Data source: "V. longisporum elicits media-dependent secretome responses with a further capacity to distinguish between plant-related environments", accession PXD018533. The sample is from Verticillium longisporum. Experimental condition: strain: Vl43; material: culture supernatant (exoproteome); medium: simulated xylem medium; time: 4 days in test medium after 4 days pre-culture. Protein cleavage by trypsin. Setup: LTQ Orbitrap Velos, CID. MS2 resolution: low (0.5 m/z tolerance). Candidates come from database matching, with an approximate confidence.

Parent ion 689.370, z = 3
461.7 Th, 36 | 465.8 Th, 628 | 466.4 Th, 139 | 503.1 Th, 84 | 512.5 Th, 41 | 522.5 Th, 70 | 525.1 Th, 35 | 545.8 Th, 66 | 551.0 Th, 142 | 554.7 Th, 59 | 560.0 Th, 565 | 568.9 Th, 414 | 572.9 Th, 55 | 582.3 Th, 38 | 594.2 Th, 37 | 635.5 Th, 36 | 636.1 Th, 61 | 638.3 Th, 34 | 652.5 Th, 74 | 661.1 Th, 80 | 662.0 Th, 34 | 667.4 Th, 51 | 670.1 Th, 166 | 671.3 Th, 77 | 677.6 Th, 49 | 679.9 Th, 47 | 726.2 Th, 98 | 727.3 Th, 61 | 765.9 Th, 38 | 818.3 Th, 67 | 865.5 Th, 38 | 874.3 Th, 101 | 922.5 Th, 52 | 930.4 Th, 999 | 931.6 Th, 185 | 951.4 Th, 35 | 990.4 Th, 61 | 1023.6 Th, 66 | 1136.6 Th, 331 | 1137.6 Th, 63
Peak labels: 930.4 = y9+ | 465.8 = y9++ | 522.5 = y10++ +L | 572.9 = y11++ +T | 594.2 = b5+ | 922.5 = b9+ | 1023.6 = b10+ +T | 512.5 = b10++ | 1136.6 = b11+ +L | 568.9 = b11++ | 726.2 = b14++ +PC(cam)G | 560.0 = b11-H2O++ | 874.3 = b17++ or y17-NH3++ | 931.6 = y9+ isotope | 1137.6 = b11+ isotope
Interpretation: KSSYQATGVTLPC(cam)GAIITAK, secure, 99%
Modified residues: carbamidomethylation on C13 | Theoretical neutral mass: 2065.0878 Da | Intensity explained: 70% | Cleavages seen: 5 of 19 | Order not fixed by the main ion series: K1-Q5, A6-V9, P12-G14, A15-K20